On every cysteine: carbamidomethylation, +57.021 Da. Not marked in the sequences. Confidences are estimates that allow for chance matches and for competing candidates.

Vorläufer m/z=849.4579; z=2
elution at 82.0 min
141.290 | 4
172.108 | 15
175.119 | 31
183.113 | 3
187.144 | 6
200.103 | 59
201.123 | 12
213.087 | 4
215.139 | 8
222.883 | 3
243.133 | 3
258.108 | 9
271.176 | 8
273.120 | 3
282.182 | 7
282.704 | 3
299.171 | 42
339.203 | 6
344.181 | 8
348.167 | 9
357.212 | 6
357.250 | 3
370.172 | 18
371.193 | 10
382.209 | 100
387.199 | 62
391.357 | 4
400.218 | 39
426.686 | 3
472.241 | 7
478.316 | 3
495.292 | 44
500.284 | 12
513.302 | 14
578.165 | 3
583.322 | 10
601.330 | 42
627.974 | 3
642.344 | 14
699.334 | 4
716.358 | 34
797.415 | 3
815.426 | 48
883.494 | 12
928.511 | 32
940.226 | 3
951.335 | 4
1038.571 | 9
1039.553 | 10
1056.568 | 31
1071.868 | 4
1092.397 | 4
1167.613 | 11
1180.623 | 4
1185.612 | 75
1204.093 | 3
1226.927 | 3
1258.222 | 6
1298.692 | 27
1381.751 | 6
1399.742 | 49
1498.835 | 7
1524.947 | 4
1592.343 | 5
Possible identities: {"[Carbamyl]-GVVTIEQIVDTLPDR": "99%"}
Modifications: carbamylation on the N-terminus
Molecular formula: C73H124N20O26
Monoisotopic mass: 1696.8996 Da
Mass error: +1.0 ppm
Matched intensity: 87%
Cleavages seen: 12 of 14
From protein: Polyunsaturated fatty acid 5-lipoxygenase (ALOX5, P09917)
Protein positions: 581-595
Observed mass: 1696.901 Da
Stretches of unproven order: G1-V2, P13-D14
Peak assignments: 172.11 -> a2, 175.12 -> y1, 183.11 -> int. VT-18, 187.14 -> int. TI-28, 200.10 -> b2, 201.12 -> int. VT, 213.09 -> int. PD, 215.14 -> int. TI, 243.13 -> int. IE, 258.11 -> int. EQ, 271.18 -> a3, 273.12 -> y2-17, 299.17 -> b3, 344.18 -> int. TIE, 370.17 -> y3-17, 371.19 -> int. IEQ, 382.21 -> b4-18, 387.20 -> y3, 400.22 -> b4, 472.24 -> int. TIEQ, 495.29 -> b5-18, 500.28 -> y4, 513.30 -> b5, 583.32 -> y5-18, 601.33 -> y5, 642.34 -> b6, 699.33 -> y6-17, 716.36 -> y6, 797.42 -> y7-18, 815.43 -> y7, 883.49 -> b8, 928.51 -> y8, 1056.57 -> y9, 1180.62 -> b11-18, 1185.61 -> y10, 1298.69 -> y11, 1399.74 -> y12

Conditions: Sample species: Homo sapiens. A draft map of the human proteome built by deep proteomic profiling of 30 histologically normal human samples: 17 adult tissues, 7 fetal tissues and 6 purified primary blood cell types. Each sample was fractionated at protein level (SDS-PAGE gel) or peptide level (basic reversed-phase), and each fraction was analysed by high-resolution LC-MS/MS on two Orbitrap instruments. The sample: clinical group: histologically normal; time: adult; material: monocytes; extract: basic reversed-phase peptide fractionation; method: basic reversed-phase fractionation, LTQ Orbitrap Elite; fraction: 13. The proteins underwent trypsin digestion. Fragmentation was carried out by HCD.